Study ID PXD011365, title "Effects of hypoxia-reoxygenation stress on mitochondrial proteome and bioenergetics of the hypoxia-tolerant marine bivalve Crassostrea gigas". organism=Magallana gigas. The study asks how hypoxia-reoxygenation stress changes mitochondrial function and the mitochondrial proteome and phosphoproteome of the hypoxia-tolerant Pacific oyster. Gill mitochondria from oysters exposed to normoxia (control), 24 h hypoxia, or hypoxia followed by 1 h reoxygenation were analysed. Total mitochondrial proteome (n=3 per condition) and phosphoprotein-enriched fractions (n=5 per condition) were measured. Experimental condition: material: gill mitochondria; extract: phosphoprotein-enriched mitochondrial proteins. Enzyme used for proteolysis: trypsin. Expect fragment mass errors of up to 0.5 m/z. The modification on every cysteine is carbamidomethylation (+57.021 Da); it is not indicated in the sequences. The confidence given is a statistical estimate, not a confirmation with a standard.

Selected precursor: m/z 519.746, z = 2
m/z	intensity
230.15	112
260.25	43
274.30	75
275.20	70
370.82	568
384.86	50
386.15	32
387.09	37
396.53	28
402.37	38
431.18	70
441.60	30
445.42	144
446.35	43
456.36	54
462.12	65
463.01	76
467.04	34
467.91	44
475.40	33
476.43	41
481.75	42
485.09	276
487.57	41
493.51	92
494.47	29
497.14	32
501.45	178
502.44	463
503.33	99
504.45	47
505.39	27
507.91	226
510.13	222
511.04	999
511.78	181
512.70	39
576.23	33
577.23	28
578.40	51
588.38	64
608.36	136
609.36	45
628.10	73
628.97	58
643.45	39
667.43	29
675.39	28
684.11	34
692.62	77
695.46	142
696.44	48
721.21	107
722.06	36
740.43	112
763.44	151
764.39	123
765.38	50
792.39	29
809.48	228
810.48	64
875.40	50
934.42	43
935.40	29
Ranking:
1. NDNSYGQIK: very strong
Modifications: none; Intensity explained: 33%; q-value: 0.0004; Neutral mass: 1037.477 Da; Order taken from the database: N1-D2, G6-Q7, I8-K9
Peak labels: 511.04 precursor-H2O²⁺, 809.48 y7, 445.42 y4, 695.46 y6, 608.36 y5, 230.15 b2, 431.18 b4, 810.48 y7 M+1, 875.40 b8-NH3, 696.44 y6 M+1, 609.36 y5 M+1, 260.25 y2, 446.35 y4 M+1, 576.23 b5-H2O